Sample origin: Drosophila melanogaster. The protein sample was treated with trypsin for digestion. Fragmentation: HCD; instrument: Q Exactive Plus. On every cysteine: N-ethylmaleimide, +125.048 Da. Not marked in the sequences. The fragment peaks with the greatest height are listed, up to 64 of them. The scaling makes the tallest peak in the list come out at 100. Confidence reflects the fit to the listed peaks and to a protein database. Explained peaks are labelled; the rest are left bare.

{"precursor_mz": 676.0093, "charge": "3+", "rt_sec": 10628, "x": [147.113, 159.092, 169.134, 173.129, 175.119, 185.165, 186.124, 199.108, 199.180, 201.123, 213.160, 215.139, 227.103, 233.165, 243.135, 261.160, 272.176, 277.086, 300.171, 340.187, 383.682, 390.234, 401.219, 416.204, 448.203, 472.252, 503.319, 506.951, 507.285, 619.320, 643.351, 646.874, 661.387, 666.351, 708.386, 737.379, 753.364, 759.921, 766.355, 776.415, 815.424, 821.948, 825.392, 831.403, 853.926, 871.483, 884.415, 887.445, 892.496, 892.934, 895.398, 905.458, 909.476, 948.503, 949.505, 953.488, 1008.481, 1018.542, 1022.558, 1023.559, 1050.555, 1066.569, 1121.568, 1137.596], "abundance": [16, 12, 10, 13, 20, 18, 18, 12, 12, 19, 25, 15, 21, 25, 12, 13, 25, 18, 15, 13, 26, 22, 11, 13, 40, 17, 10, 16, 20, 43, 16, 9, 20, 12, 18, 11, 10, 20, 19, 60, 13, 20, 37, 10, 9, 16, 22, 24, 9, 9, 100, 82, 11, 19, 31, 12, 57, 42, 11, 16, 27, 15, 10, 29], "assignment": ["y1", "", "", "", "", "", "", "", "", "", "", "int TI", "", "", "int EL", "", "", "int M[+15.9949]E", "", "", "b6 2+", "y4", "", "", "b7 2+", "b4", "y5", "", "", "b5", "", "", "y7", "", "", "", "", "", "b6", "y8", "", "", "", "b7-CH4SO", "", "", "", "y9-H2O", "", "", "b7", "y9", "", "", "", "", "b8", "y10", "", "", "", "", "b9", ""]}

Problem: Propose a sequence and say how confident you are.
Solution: RTDVFM[+15.9949]ELLEN[+0.9840]GTIGSVK (prob. 99%)

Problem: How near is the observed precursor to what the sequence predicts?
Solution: The m/z should be 676.0102 in theory, so the error is -1.4 ppm.

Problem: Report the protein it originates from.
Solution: Serrate RNA effector molecule homolog (Ars2, Q9V9K7), residues 226 to 243.

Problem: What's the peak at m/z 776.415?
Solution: The peak at m/z 776.415 is the ion y8, which here means the last 8 residues (NGTIGSVK), charge 1+.

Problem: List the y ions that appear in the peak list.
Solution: y1, y4, y5, y7, y8, y9 and y10.